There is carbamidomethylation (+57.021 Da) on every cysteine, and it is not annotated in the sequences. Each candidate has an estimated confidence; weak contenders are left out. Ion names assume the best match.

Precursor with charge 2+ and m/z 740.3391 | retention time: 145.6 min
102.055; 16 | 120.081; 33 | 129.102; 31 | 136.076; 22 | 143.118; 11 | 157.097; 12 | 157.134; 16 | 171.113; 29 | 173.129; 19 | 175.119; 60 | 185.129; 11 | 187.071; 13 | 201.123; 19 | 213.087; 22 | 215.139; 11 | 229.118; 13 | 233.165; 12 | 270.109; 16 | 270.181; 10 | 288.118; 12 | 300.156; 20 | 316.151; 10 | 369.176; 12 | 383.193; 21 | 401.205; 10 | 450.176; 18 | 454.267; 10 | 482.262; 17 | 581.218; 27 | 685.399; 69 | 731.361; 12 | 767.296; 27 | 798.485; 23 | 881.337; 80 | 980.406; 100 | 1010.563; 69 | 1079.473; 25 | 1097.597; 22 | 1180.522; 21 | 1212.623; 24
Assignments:
175.119: y1 +R
450.176: y3 +CD
581.218: y4 +M
767.296: y5 +W
881.337: y6 +N
980.406: y7 +V
1079.473: y8 +V
1180.522: y9 +T
171.113: b2 +LG
300.156: b3 +E
401.205: b4 +T
383.193: b4-H2O
482.262: b5-H2O
143.118: a2
173.129: int TV-CO
187.071: int GE
201.123: int TV
270.109: int GET-H2O
288.118: int GET
102.055: imm(E)
Match: LGETVVNWMCDR (prob. 0.99)
Molecular formula: C62H98N18O20S2; Theoretical neutral mass: 1478.6646 Da; Matched intensity: 56%; Cleavages seen: 9 of 11; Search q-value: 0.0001; Order not shown by the fragments: L1-G2, C10-D11

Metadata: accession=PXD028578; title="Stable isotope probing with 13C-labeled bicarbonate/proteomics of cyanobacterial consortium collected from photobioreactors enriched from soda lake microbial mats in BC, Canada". The sample: organism: cyanobacterial consortium (Candidatus Phormidium alkaliphilum with heterotrophic bacteria); material: cell pellet; treatment: 13C-bicarbonate (2% 13C); setting: stirred photobioreactor, 16:8 h light:dark. For digestion, trypsin was used. Note that the data were acquired on Q Exactive with HCD fragmentation.